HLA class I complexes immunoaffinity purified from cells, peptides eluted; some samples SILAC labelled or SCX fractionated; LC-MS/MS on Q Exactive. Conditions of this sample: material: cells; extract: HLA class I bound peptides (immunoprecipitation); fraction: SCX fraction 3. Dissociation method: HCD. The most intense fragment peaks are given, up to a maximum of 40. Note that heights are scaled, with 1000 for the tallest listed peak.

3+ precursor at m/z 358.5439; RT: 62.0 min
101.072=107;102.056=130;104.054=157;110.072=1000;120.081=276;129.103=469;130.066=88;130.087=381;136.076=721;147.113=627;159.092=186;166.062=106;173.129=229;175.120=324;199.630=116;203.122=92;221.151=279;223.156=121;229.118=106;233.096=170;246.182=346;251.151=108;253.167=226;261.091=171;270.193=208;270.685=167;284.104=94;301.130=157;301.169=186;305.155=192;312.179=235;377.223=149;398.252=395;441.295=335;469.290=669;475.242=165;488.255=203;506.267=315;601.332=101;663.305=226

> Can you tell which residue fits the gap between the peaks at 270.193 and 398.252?
It works out to 128.059, which fits glutamine (Q) (residue mass 128.059).

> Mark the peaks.
147.113: y1
246.182: y2
377.223: y3
506.267: y4
270.193: b2
398.252: b3
199.630: b3++
469.290: b4
129.103: y1-H2O
130.087: y1-NH3
488.255: y4-H2O
253.167: b2-NH3
441.295: a4
101.072: imm. Q
102.056: imm. E
104.054: imm. M

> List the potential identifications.
1. LRQAVEMVK (0.99)

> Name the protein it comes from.
Heat shock 70 kDa protein 13 (HSPA13, P48723), residues 288 to 296.